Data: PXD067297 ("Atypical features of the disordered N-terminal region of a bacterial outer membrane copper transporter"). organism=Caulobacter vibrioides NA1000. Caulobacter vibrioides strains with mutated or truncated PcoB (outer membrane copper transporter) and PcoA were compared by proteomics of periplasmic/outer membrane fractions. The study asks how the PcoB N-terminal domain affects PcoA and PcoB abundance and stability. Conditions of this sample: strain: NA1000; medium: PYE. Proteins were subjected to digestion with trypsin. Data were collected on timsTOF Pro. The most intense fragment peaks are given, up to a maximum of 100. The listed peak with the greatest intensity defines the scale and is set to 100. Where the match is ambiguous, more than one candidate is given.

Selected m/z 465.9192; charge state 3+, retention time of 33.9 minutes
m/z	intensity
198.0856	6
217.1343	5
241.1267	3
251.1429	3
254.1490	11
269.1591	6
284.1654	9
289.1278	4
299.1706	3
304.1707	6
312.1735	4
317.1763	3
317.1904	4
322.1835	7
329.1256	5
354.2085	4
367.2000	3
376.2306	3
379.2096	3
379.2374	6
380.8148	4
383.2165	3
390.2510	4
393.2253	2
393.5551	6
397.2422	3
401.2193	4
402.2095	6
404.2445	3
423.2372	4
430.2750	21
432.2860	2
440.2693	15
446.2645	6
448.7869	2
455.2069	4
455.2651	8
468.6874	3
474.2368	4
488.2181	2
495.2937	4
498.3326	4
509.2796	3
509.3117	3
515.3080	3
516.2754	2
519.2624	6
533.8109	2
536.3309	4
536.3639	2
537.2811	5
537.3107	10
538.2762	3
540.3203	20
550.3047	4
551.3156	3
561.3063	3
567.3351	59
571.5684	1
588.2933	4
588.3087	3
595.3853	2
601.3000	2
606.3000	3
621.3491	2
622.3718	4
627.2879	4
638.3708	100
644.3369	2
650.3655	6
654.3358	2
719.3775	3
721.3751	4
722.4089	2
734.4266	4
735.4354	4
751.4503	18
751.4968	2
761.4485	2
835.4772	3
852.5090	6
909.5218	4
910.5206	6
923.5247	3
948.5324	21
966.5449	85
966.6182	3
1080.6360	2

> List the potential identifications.
GAGMIGGTLAHIAAR (99%)

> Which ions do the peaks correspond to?
- y3, 317.1904
- int. LAH, 322.1835
- y7++, 376.2306
- int. AHIA, 393.2253
- y13+++, 423.2372
- y4, 430.2750
- y9-H2O++, 446.2645
- y9++, 455.2651
- y11++, 540.3203
- y5-NH3, 550.3047
- y5, 567.3351
- y6-NH3, 621.3491
- b8-H2O, 627.2879
- y6, 638.3708
- y7-NH3, 734.4266
- y7, 751.4503
- y8-NH3, 835.4772
- y8, 852.5090
- y9, 909.5218
- y10-H2O, 948.5324
- y10, 966.5449